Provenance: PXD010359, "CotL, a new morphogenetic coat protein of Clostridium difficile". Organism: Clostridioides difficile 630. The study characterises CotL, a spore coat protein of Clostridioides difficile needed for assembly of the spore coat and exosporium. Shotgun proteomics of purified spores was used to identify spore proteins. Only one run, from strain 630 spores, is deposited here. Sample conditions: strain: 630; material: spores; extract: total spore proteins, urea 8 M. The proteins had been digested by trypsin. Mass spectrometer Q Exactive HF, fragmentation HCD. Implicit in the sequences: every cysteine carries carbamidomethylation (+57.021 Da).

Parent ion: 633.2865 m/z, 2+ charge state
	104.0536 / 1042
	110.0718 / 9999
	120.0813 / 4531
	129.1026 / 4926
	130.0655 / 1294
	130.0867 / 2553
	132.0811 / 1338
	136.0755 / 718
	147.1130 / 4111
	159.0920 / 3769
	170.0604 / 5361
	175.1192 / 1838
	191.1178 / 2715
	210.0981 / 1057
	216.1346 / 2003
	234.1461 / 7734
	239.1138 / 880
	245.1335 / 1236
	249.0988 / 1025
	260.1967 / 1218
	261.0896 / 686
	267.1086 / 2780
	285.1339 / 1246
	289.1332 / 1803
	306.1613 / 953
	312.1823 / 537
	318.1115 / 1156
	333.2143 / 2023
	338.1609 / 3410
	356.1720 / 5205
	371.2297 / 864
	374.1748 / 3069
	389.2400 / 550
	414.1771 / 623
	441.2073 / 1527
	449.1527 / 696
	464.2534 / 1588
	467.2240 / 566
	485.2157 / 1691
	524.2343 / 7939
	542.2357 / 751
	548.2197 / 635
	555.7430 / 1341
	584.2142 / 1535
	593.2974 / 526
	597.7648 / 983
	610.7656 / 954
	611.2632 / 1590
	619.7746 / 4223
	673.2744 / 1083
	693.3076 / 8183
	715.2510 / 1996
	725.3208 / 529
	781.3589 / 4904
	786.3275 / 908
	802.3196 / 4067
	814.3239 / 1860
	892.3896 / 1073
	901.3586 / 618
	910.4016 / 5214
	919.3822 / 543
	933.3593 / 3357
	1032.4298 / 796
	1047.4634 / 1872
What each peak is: 147.1130 [y1], 234.1461 [y2], 333.2143 [y3], 464.2534 [y4], 593.2974 [y5], 781.3589 [y7], 910.4016 [y8], 1047.4634 [y9], 524.2343 [y9^2], 597.7648 [y10^2], 356.1720 [b3], 485.2157 [b4], 542.2357 [b5], 673.2744 [b6], 802.3196 [b7], 933.3593 [b8], 1032.4298 [b9], 129.1026 [y1-18], 130.0867 [y1-17], 216.1346 [y2-18], 892.3896 [y8-18], 338.1609 [b3-18], 191.1178 [a2], 239.1138 [internal HE-28], 249.0988 [internal HE-18], 261.0896 [internal ME], 267.1086 [internal HE], 285.1339 [internal FH], 318.1115 [internal EGM], 414.1771 [internal FHE], 449.1527 [internal GMEM], 104.0536 [imm(M)], 110.0718 [imm(H)], 120.0813 [imm(F)]
Top hit: AFHEGMEMVSK (firm)
Modified residues: none; Mass error: +0.3 ppm; Matched intensity: 64%; Bond coverage: 10 of 10; Order not shown by the fragments: none